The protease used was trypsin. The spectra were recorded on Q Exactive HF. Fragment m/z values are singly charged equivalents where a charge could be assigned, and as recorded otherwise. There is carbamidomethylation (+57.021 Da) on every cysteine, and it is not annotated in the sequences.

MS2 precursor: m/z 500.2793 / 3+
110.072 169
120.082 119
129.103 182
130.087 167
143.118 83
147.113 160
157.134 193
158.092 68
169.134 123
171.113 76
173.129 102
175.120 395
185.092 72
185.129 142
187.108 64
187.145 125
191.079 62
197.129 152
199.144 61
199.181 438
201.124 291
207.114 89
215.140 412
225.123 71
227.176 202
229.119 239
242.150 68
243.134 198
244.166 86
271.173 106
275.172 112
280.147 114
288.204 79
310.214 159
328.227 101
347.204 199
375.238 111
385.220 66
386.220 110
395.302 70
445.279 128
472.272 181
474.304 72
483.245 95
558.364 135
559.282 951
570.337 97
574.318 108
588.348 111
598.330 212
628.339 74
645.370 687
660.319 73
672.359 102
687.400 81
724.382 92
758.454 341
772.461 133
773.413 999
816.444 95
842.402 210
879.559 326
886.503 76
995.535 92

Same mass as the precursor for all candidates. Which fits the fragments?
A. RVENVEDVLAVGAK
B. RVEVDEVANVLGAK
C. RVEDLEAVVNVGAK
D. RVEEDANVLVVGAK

A; RVENVEDVLAVGAK. b and y ions matched to peaks: 8 for A, 4 for B, 4 for C and 3 for D.

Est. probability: 0.99
Marked peaks: y1-H2O (129.103); y1-NH3 (130.087); y1 (147.113); y2-NH3 (201.124); y6-NH3 2+ (271.173); y3 (275.172); b3 (385.220); y5 (445.279); y6 (558.364); a5 (570.337); b5 (598.330); y8 (772.461); b7 (842.402)